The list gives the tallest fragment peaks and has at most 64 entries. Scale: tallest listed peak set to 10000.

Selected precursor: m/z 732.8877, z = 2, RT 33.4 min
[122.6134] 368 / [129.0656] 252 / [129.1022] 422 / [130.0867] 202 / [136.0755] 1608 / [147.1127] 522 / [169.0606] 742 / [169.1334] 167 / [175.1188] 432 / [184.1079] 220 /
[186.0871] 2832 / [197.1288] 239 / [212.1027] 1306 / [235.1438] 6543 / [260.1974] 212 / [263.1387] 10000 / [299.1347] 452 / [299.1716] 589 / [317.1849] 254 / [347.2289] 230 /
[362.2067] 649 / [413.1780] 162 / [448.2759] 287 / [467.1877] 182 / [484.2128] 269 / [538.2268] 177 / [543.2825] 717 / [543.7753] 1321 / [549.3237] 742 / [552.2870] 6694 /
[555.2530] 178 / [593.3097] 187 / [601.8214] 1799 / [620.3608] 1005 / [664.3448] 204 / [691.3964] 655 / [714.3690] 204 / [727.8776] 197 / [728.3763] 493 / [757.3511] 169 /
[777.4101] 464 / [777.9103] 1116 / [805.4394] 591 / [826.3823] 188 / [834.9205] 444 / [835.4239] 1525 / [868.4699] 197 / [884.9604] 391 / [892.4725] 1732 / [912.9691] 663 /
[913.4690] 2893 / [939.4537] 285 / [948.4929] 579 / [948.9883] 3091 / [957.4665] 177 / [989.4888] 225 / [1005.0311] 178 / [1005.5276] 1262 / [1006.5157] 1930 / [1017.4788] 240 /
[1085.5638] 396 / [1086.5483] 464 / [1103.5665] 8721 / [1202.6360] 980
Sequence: YVVPNSNAATTSIK
Match confidence: almost certain
Formula: C64H105N17O22
Mass error: -0.8 ppm
Share of listed intensity explained: 76%
Cleavages seen: 12 of 13
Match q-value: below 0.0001
Measured neutral mass: 1463.761 Da
Residues whose order the peaks leave open: Y1-V2
What each peak is: y1 +K (147.1127), y2 +I (260.1974), y3 +S (347.2289), y4 +T (448.2759), y5 +T (549.3237), y6 +A (620.3608), y7 +A (691.3964), y8 +N (805.4394), y9 +S (892.4725), y10 +N (1006.5157), y11 +P (1103.5665), y11²⁺ (552.2870), y12 +V (1202.6360), y12²⁺ (601.8214), b2 +YV (263.1387), b3 +V (362.2067), y1-H2O (129.1022), y1-NH3 (130.0867), y10-NH3 (989.4888), y11-H2O (1085.5638), y11-NH3 (1086.5483), y11-H2O²⁺ (543.2825), y11-NH3²⁺ (543.7753), y12-NH3²⁺ (593.3097), b7-NH3 (757.3511), a2 (235.1438), internal VP-CO (169.1334), internal PN-CO (184.1079), internal NA (186.0871), internal VP (197.1288), internal PN (212.1027), internal PNS (299.1347), internal PNSN (413.1780), internal PNSNA (484.2128), internal PNSNAA (555.2530), imm(Y) (136.0755)

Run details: This sample is of Maribacter sp. MAR_2009_72 origin. Conditions of this sample: strain: MAR_2009_72 (DSM 29384); material: cells; medium: HaHa_100V with 0.3 g/L casamino acids; treatment: galactose; dose: 2 g/L; time: harvest at OD600 0.25. Digest: trypsin. Mass spectrometer Q Exactive HF, fragmentation HCD.